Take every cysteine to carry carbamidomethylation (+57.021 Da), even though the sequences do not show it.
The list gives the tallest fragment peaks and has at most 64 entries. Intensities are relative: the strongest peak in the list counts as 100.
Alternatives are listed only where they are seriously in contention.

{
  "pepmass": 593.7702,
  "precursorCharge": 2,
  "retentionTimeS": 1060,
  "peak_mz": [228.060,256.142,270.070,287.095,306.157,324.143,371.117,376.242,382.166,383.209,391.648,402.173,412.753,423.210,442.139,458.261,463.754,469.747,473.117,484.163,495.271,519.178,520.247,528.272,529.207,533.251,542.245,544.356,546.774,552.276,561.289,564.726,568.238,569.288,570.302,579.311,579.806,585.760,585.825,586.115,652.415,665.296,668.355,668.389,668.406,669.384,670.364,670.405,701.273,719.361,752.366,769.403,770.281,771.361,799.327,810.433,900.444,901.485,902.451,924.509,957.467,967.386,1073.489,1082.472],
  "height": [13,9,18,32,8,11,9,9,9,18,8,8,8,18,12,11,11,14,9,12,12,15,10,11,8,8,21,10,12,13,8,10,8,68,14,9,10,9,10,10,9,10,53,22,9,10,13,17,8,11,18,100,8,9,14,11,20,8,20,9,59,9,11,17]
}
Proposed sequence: NDGMTVWHAR
Confidence: high
Intensity explained: 42% | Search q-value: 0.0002 | Specificity: one end was not made by the enzyme | Order taken from the database: N1-D2, H8-R10
Explained peaks: b3-NH3 (270.070) | b3 (287.095) | y3 (383.209) | int. VWH (423.210) | b5 (519.178) | y4 (569.288) | y5 (668.355) | y6-NH3 (752.366) | y6 (769.403) | y7 (900.444) | y8 (957.467)

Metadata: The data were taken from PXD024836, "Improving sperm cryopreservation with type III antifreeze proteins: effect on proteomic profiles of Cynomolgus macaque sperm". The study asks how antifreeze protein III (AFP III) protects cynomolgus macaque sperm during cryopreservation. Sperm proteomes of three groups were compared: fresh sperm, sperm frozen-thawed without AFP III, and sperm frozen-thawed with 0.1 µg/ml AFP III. Protease used: trypsin. Mass spectrometer used: timsTOF Pro.